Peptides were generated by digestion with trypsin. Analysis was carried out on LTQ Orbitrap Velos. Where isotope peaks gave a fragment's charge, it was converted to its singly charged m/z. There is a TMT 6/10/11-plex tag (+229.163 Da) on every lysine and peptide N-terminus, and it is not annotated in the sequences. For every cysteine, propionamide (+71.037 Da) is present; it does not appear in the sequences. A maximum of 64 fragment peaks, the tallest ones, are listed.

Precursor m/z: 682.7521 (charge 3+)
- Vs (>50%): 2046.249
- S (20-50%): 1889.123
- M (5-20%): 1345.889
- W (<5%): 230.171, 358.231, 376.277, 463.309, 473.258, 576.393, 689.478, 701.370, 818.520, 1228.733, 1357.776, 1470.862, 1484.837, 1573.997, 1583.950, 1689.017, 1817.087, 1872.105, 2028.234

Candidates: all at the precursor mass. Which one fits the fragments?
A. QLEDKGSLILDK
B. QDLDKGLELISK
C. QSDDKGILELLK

Candidate B: QDLDKGLELISK. Matched b and y ions by option: 3 for A, 15 for B and 3 for C.

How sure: confident
Marked peaks: 230.171 = whole tag, 358.231 = b1, 376.277 = y1, 463.309 = y2, 473.258 = b2, 576.393 = y3, 689.478 = y4, 701.370 = b4, 818.520 = y5, 1228.733 = b7, 1345.889 = y8, 1357.776 = b8, 1470.862 = b9, 1573.997 = y10, 1583.950 = b10, 1689.017 = y11, 2046.249 = precursor